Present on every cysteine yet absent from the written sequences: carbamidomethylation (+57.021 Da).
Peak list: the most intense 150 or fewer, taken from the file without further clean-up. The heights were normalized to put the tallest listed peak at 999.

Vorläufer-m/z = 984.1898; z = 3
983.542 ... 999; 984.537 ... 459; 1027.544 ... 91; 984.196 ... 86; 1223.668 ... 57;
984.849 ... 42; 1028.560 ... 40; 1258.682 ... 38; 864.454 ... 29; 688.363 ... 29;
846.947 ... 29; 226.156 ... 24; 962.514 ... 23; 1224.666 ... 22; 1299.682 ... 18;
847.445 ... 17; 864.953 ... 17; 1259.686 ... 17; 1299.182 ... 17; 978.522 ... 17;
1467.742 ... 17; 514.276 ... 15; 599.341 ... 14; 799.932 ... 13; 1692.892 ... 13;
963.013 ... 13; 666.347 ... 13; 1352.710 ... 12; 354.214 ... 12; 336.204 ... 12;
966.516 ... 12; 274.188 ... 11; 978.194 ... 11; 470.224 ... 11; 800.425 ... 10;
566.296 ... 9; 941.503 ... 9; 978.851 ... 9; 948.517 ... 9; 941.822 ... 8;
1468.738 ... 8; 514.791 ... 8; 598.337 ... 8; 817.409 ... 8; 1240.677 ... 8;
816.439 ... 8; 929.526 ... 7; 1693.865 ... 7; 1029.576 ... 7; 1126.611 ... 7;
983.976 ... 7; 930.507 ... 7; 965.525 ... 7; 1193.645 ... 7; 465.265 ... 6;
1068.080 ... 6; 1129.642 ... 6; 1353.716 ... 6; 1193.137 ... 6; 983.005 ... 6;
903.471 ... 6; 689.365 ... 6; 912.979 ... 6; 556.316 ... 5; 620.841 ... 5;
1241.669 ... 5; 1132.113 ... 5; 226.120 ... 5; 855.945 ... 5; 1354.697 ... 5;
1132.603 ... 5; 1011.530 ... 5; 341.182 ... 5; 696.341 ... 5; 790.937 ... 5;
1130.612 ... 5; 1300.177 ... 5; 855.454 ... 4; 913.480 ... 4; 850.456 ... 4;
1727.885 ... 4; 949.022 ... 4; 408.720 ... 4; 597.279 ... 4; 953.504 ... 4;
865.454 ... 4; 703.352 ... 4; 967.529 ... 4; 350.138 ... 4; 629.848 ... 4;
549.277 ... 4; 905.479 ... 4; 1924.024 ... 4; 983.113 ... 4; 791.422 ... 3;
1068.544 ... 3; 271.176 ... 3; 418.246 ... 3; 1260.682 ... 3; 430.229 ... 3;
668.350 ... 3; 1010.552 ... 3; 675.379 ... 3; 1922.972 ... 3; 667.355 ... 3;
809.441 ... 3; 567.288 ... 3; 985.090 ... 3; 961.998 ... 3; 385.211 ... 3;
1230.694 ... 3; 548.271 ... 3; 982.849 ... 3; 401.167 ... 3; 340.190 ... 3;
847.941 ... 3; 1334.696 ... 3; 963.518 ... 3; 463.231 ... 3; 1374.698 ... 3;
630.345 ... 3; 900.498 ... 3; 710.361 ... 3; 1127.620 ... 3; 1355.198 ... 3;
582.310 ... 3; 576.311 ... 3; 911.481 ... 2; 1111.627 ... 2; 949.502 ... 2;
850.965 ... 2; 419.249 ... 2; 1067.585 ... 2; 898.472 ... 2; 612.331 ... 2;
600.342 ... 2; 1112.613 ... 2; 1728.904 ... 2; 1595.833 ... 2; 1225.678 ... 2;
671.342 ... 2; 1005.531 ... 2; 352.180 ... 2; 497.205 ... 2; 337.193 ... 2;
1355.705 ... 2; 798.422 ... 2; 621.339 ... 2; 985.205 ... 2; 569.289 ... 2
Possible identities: {"KPQPDHILVTEPKDEPVPLEPTSEVR": "98%"}
PTMs: none
Elemental formula: C131H212N34O43
Mass error: +1.0 ppm
Explained intensity: 35%
Bond coverage: 18 of 25
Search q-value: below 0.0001
Protein match: 40S ribosomal protein S3 (RpS3, Q5UAP2)
Protein's organism: Bombyx mori
Order taken from the database: K1-P2, P4-D5, P18-L19, P21-E24, V25-R26
What each peak is: 226.12 is internal PQ, 226.16 is b2+, 274.19 is y2+, 336.20 is b3-H2O+, 337.19 is b3-NH3+, 340.19 is internal PLE, 341.18 is internal PKD, 352.18 is b6++, 354.21 is b3+, 408.72 is b7++, 463.23 is internal PDHI, 465.27 is b8++, 470.22 is internal EPKD, 514.28 is y9++, 556.32 is b10-H2O++, 566.30 is b5+, 612.33 is y11++, 620.84 is b11-H2O++, 621.34 is b11-H2O++ iso1, 629.85 is b11++, 630.35 is b11++ iso1, 666.35 is internal PKDEPV, 667.36 is internal PKDEPV iso1, 668.35 is y12-NH3++, 671.34 is y6-NH3+, 688.36 is y6+, 689.37 is y6+ iso1, 703.35 is b6+, 790.94 is b14-H2O++, 791.42 is b14-NH3++, 798.42 is y14++, 799.93 is b14++, 816.44 is b7+, 817.41 is y7+, 846.95 is y15++, 847.45 is y15++ iso1, 847.94 is y15++ iso2, 855.45 is b15-H2O++, 855.95 is b15-NH3++, 864.45 is b15++, 864.95 is b15++ iso1, 865.45 is b15++ iso2, 912.98 is b16++, 913.48 is b16++ iso1, 929.53 is b8+, 953.50 is b17-H2O++, 962.00 is y17++, 962.51 is b17++, 963.01 is b17++ iso1, 963.52 is b17++ iso2, 978.19 is parent-H2O+++, 978.52 is parent-H2O+++ iso1, 978.85 is parent-H2O+++ iso2, 984.20 is parent+++, 1011.53 is y18++, 1027.54 is y9+, 1067.59 is b19++, 1068.08 is y19++, 1111.63 is b10-H2O+, 1112.61 is b10-NH3+, 1126.61 is y10+, 1127.62 is y10+ iso1, 1129.64 is b10+, 1132.11 is b20++, 1193.14 is y21++, 1193.65 is y21++ iso1, 1223.67 is y11+, 1224.67 is y11+ iso1, 1225.68 is y11+ iso2, 1230.69 is a11+, 1240.68 is b11-H2O+, 1258.68 is b11+, 1259.69 is b11+ iso1, 1260.68 is b11+ iso2, 1299.18 is y23++, 1299.68 is y23++ iso1, 1300.18 is y23++ iso2, 1334.70 is y12-H2O+, 1352.71 is y12+, 1353.72 is y12+ iso1, 1354.70 is y24-NH3++, 1355.20 is y24-NH3++ iso1, 1355.71 is y24-NH3++ iso2, 1467.74 is y13+, 1468.74 is y13+ iso1, 1595.83 is y14+, 1692.89 is y15+, 1727.89 is b15+, 1922.97 is y17+, 1924.02 is b17+

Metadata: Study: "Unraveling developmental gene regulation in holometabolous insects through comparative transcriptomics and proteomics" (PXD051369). Sample from Bombyx mori. Experimental condition: material: whole animal; time: pupa, day 3 post-pupation; stage: pupa. The proteins were cleaved with trypsin. How were the spectra acquired? On Orbitrap Exploris 480, using HCD.